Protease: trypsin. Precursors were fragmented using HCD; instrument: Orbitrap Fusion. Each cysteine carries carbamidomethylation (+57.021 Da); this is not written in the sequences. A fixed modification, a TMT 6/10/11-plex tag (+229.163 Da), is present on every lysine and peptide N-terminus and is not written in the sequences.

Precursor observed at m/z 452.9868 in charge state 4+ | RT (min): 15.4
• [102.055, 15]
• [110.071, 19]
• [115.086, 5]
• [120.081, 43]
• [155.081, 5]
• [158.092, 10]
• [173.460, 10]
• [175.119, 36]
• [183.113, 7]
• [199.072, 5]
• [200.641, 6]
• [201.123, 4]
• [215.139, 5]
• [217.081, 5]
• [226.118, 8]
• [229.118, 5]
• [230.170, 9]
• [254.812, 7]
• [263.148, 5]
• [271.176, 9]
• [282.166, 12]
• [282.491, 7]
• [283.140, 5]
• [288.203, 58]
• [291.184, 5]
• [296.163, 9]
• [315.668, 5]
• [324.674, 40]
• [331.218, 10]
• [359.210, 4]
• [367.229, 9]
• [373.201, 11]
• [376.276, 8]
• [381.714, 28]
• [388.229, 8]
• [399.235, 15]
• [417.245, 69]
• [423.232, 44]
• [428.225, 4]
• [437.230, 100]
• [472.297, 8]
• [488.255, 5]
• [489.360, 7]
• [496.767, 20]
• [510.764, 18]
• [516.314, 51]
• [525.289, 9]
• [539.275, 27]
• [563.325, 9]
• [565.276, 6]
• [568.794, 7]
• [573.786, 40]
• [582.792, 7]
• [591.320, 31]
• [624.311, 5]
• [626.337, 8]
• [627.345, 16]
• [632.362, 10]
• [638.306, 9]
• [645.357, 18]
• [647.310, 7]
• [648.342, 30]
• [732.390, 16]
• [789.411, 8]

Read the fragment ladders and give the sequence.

The precursor, m/z 452.9868 with charge state 4+, has neutral mass 1807.918 Da.

y ions, from the C-terminus, starting at water plus a proton (19.018):
y1 175.119: +156.101 = R
y2 288.203: +113.084 = L/I
y3 417.245: +129.042 = E
y4 516.314: +99.069 = V
y5 645.357: +129.043 = E
y6 732.390: +87.033 = S
y7 789.411: +57.021 = G
Gap between the last y ion and the whole peptide (MH+): 1019.51 = an unread stretch

Reading from the N-terminal end, the b series starts at a proton (1.007):
b1 367.229: +366.222 = H with the terminal +229.16
b3 591.320: +224.091 = a gap, perhaps H + S
b4 648.342: +57.022 = G

From b 648.342, y 789.411 and the neutral mass: 372.18 = an unread stretch

These singly charged ions give only part of the sequence: H[224.091 Da]G[372.18 Da]GSEVELR. L = Leu or Ile.

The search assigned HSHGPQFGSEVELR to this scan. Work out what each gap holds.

- SH: calculated 224.091, observed 224.091
- PQF: calculated 372.180, observed 372.18
Whole peptide: calculated 1807.917 Da, measured 1807.918.

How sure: firm, 99%
Explained peaks:
m/z 102.055: imm E
m/z 110.071: imm H
m/z 120.081: imm F
m/z 155.081: int GP
m/z 158.092: y1-NH3
m/z 175.119: y1
m/z 199.072: int SE-H2O
m/z 201.123: int EV-CO
m/z 217.081: int SE
m/z 226.118: int PQ
m/z 229.118: int EV
m/z 230.170: cleaved tag
m/z 271.176: y2-NH3
m/z 283.140: int GPQ
m/z 288.203: y2
m/z 296.163: b3++
m/z 315.668: b4-H2O++
m/z 324.674: b4++
m/z 367.229: b1
m/z 373.201: b5++
m/z 399.235: y3-H2O
m/z 417.245: y3
m/z 428.225: b6-H2O++
m/z 437.230: b6++
m/z 510.764: b7++
m/z 516.314: y4
m/z 539.275: b8++
m/z 563.325: a3
m/z 573.786: b9-H2O++
m/z 582.792: b9++
m/z 591.320: b3
m/z 627.345: y5-H2O
m/z 638.306: b10-H2O++
m/z 645.357: y5
m/z 647.310: b10++
m/z 648.342: b4
m/z 732.390: y6
m/z 789.411: y7
Likely also present: TPFGPTHVNR/3 at m/z 452.25, with y3 388.229, y4 525.289, y5 626.337, b4 632.362